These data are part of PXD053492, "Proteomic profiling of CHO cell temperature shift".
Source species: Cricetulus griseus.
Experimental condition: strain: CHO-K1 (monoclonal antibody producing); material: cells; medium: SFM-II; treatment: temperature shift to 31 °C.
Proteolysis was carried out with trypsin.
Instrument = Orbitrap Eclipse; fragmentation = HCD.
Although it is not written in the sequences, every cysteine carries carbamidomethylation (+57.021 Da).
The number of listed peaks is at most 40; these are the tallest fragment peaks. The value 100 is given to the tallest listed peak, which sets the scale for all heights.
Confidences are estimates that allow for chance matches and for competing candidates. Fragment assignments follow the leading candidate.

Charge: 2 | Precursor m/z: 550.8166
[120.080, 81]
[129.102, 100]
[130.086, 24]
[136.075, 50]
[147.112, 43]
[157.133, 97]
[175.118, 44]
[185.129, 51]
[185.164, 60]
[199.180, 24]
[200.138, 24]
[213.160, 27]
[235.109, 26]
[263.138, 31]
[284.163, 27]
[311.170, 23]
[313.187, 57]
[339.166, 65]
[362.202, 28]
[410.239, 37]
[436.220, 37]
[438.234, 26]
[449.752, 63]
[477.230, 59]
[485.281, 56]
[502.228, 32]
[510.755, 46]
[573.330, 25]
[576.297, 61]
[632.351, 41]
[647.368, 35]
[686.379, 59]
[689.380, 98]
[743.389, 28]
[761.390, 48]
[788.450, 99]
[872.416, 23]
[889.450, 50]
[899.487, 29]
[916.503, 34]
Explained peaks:
147.11  y1 +K
362.20  y3 +QS
477.23  y4 +D
576.30  y5 +V
689.38  y6 +L
788.45  y7 +V
916.50  y8 +Q
185.13  b2 +AL
313.19  b3 +Q
129.10  y1-18
130.09  y1-17
899.49  y8-17
449.75  y8-18(2+)
157.13  a2
Match: ALQVLVDQSK (prob. 99%)
Formula: C48H85N13O16; Theoretical neutral mass: 1099.6237 Da; Backbone bonds with an ion: 7 of 9; Precursor neutral mass: 1099.619 Da